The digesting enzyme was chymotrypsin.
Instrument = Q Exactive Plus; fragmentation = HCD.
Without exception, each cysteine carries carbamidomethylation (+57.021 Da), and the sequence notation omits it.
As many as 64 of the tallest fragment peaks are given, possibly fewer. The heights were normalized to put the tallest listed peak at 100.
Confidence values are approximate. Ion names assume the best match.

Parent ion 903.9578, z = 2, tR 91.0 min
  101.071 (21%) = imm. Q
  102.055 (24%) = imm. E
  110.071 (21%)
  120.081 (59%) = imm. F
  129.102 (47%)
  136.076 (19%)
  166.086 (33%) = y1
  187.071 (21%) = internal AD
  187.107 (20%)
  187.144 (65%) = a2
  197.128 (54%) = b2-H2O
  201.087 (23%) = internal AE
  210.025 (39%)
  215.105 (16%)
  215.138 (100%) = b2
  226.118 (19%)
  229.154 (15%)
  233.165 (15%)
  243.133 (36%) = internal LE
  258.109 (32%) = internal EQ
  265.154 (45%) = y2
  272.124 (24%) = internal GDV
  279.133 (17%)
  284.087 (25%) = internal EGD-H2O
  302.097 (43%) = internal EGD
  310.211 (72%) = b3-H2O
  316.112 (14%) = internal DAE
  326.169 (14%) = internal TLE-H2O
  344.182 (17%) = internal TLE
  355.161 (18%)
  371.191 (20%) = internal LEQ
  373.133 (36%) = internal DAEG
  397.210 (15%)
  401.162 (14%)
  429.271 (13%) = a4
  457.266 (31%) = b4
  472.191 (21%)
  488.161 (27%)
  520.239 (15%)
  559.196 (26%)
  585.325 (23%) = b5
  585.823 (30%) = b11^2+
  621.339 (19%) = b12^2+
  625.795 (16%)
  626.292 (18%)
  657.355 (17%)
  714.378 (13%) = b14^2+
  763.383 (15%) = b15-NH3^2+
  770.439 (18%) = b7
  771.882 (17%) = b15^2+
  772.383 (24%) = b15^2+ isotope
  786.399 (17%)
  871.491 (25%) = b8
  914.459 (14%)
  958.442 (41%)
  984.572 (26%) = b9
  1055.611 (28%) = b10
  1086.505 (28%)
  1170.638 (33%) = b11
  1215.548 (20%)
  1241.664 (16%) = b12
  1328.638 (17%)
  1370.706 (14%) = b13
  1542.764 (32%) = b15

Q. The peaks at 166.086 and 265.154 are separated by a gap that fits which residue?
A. With a residue mass of 99.068, valine (V) matches the gap of 99.068.

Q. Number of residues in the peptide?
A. Residues: 17.

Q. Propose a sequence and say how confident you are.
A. ITLEQGKTLADAEGDVF
Reliability: 99%

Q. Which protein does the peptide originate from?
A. Methylmalonate-semialdehyde/malonate-semialdehyde dehydrogenase [acylating], mitochondrial (ALDH6A1, Q02252), residues 123 to 139.

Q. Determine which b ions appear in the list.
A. b2, b4, b5, b7, b8, b9, b10, b11, b12, b13, b14 and b15.